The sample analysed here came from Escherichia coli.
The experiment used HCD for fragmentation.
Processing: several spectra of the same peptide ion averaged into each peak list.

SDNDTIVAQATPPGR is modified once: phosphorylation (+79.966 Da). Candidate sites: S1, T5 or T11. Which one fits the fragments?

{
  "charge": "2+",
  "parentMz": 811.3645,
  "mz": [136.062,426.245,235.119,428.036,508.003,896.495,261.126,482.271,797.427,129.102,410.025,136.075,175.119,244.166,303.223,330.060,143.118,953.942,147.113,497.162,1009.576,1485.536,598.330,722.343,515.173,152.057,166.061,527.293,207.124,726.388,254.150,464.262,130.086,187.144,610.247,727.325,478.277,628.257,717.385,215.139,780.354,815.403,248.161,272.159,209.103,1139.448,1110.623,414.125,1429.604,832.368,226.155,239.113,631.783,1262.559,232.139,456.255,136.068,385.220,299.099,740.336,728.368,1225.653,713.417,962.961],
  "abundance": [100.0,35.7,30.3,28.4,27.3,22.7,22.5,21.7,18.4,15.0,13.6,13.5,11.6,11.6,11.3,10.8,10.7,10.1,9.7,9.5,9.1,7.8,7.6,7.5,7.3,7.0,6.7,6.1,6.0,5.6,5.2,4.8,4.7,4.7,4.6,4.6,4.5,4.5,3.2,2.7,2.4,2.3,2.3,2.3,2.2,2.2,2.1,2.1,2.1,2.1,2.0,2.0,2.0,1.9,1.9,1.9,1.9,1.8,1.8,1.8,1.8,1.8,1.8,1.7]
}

y11 at 1110.623 and y12 at 1225.653 can be explained by S1 but not by T5. y8 at 797.427, y9 at 896.495 and y10 at 1009.576 will fit S1 but will not fit T11. The site is S1, and the peptide is written S(+79.97)DNDTIVAQATPPGR.

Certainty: near certain, 99%
Fragment ions:
- y1, 175.119
- y2, 232.139
- b3-H3PO4, 299.099
- b4-H3PO4, 414.125
- y4, 426.245
- b5-H3PO4, 515.173
- y5, 527.293
- y6, 598.330
- b6-H3PO4, 628.257
- y7, 726.388
- b7-H3PO4, 727.325
- y8, 797.427
- y9, 896.495
- y10, 1009.576
- y11, 1110.623
- y12, 1225.653
- b14-H2O, 1429.604